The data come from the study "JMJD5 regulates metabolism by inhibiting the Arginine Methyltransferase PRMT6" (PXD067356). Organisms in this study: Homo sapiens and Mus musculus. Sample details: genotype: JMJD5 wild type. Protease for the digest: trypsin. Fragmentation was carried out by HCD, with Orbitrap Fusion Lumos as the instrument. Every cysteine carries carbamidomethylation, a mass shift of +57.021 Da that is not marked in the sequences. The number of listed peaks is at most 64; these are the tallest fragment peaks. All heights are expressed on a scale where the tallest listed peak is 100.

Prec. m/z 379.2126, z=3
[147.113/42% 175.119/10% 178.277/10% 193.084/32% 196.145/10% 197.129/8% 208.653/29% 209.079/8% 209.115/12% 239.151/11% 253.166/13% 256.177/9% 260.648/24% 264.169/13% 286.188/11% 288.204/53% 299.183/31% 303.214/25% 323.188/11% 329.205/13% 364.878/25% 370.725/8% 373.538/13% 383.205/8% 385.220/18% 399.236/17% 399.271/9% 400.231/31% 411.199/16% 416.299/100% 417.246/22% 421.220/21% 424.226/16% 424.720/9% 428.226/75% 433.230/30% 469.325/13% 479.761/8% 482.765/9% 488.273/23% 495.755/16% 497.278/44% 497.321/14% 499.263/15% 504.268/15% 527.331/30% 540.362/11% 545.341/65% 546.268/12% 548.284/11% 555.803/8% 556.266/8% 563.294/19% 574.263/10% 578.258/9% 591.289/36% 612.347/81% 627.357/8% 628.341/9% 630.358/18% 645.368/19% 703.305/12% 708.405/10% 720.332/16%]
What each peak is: y1 +K 147.113, y2 +R 303.214, y3 +L 416.299, y3²⁺ 208.653, y4 +E 545.341, y5 +Y 708.405, y7²⁺ +RE 497.278, b2 +[+43.0058]-VR 299.183, b3 +E 428.226, b4 +Y 591.289, b5 +E 720.332, y2-NH3 286.188, y3-NH3 399.271, y4-H2O 527.331, y4-H2O²⁺ 264.169, y7-H2O²⁺ 488.273, b3-NH3 411.199, b4-NH3 574.263, b5-NH3 703.305, a3 400.231, a4 563.294, prec-NH3³⁺ 373.538, int(ELR) 399.236, int(REYE) 578.258
Hits:
* [+43.0058]-VREYELRK	90%
Elemental formula: C49H82N16O15 | Calculated monoisotopic mass: 1134.6146 Da | Share of listed intensity explained: 51% | Backbone bonds with an ion: 7 of 7 | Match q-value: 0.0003 | Organism: Homo sapiens | Precursor neutral mass: 1134.616 Da | Order taken from the database: none